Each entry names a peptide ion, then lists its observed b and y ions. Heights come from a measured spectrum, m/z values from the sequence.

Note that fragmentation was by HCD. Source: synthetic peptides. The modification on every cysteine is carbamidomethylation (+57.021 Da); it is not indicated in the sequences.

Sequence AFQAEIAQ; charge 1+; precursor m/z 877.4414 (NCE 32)
147.076,0.21 "y1+"
218.114,0.32 "y2+"
219.113,0.30 "b2+"
331.198,0.06 "y3+"
347.171,1.00 "b3+"
418.208,0.61 "b4+"
547.251,0.63 "b5+"
660.335,0.18 "b6+"

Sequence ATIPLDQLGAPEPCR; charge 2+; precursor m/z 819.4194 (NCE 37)
173.092,0.08 "b2+"
175.119,0.11 "y1+"
432.202,0.58 "y3+"
658.298,0.66 "y5+"
676.835,0.05 "y12++"
729.335,0.18 "y6+"
786.356,1.00 "y7+"
899.440,0.38 "y8+"
1027.499,0.38 "y9+"
1142.526,0.46 "y10+"
1255.610,0.16 "y11+"
1352.663,0.70 "y12+"
1465.747,0.02 "y13+"

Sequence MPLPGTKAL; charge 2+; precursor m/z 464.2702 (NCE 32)
132.102,0.05 "y1+"
203.139,0.04 "y2+"
229.101,0.13 "b2+"
293.682,0.19 "y6++"
331.234,0.07 "y3+"
342.185,0.48 "b3+"
350.224,0.01 "y7++"
398.750,0.03 "y8++"
432.282,0.03 "y4+"
489.303,0.07 "y5+"
586.356,1.00 "y6+"
699.440,0.13 "y7+"
725.401,0.01 "b7+"
796.493,0.11 "y8+"

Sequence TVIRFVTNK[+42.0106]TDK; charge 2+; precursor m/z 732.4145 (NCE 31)
147.113,1.00 "y1+"
201.123,0.35 "b2+"
262.140,0.88 "y2+"
363.187,0.77 "y3+"
470.309,0.24 "b4+"
533.293,0.31 "y4+"
551.324,0.42 "b9++"
617.377,0.17 "b5+"
632.356,0.26 "y10++"
647.336,0.30 "y5+"
716.445,0.74 "b6+"
748.384,0.45 "y6+"
817.493,0.39 "b7+"
847.452,0.08 "y7+"
931.536,0.56 "b8+"
994.520,0.28 "y8+"
1101.641,0.74 "b9+"
1150.621,0.08 "y9+"
1202.689,0.64 "b10+"
1317.716,1.00 "b11+"

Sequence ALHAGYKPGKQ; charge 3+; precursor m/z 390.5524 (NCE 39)
147.076,0.63 "y1+"
185.128,0.05 "b2+"
215.126,0.29 "y4++"
275.171,0.45 "y2+"
322.187,0.89 "b3+"
332.193,0.54 "y3+"
393.224,0.17 "b4+"
429.246,1.00 "y4+"
450.246,0.25 "b5+"
493.264,0.03 "y9++"
557.341,0.05 "y5+"
613.309,0.03 "b6+"
720.404,0.02 "y6+"
777.425,0.03 "y7+"
848.462,0.03 "y8+"

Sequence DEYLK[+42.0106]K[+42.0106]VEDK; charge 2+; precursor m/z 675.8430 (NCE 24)
147.113,0.06 "y1+"
245.077,0.54 "b2+"
262.140,0.14 "y2+"
391.182,0.18 "y3+"
408.140,0.48 "b3+"
472.277,0.17 "y7++"
490.251,0.16 "y4+"
521.224,0.17 "b4+"
553.808,1.00 "y8++"
660.356,0.65 "y5+"
691.330,0.14 "b5+"
830.462,0.71 "y6+"
861.435,0.06 "b6+"
943.546,0.60 "y7+"
1106.609,0.33 "y8+"

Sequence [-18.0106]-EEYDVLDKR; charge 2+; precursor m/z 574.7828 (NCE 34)
175.119,0.18 "y1+"
241.082,0.07 "b2+"
266.166,0.02 "y4++"
303.214,1.00 "y2+"
315.700,0.16 "y5++"
373.214,0.12 "y6++"
404.145,0.15 "b3+"
418.241,0.31 "y3+"
454.745,0.17 "y7++"
519.172,0.40 "b4+"
531.325,0.52 "y4+"
618.241,0.05 "b5+"
630.393,0.26 "y5+"
745.420,0.25 "y6+"
908.484,0.05 "y7+"

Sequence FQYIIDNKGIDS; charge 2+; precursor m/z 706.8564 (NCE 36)
106.050,0.03 "y1+"
221.077,0.06 "y2+"
276.134,1.00 "b2+"
439.198,0.26 "b3+"
519.277,0.15 "y5+"
552.282,0.03 "b4+"
633.320,0.11 "y6+"
748.347,0.10 "y7+"
861.431,0.10 "y8+"
974.515,0.04 "y9+"
1079.552,0.01 "b9+"
1137.579,0.04 "y10+"

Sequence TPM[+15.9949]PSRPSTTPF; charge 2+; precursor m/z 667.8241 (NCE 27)
166.086,0.01 "y1+"
199.108,0.08 "b2+"
263.139,1.00 "y2+"
346.143,0.04 "b3+"
364.187,0.06 "y3+"
486.234,0.05 "b9++"
536.758,0.17 "b10++"
568.774,0.11 "y10++"
585.285,0.08 "b11++"
617.300,0.42 "y11++"
649.319,0.05 "y6+"
686.329,0.05 "b6+"
805.420,0.02 "y7+"
870.414,0.01 "b8+"
892.452,0.03 "y8+"
971.461,0.08 "b9+"
989.505,0.63 "y9+"
1072.509,0.45 "b10+"
1136.541,0.12 "y10+"

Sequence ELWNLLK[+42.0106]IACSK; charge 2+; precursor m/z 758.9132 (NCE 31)
147.113,0.05 "y1+"
234.145,0.21 "y2+"
243.134,0.18 "b2+"
394.175,0.50 "y3+"
429.213,0.10 "b3+"
431.247,0.02 "y7++"
465.213,0.70 "y4+"
470.269,0.05 "b7++"
487.789,0.04 "y8++"
543.256,0.12 "b4+"
578.297,0.66 "y5+"
637.850,0.04 "y10++"
656.340,0.16 "b5+"
748.402,0.92 "y6+"
769.424,0.05 "b6+"
861.486,1.00 "y7+"
939.530,0.04 "b7+"
974.570,0.44 "y8+"
1088.613,0.53 "y9+"
1274.693,0.17 "y10+"

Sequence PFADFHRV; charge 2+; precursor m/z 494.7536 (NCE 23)
118.086,0.10 "y1+"
245.128,0.44 "b2+"
274.187,0.05 "y2+"
316.166,0.13 "b3+"
372.693,0.06 "y6++"
411.246,0.08 "y3+"
431.193,0.14 "b4+"
436.214,0.11 "b7++"
446.227,0.20 "y7++"
558.315,0.25 "y4+"
673.342,0.25 "y5+"
744.379,1.00 "y6+"
891.447,0.38 "y7+"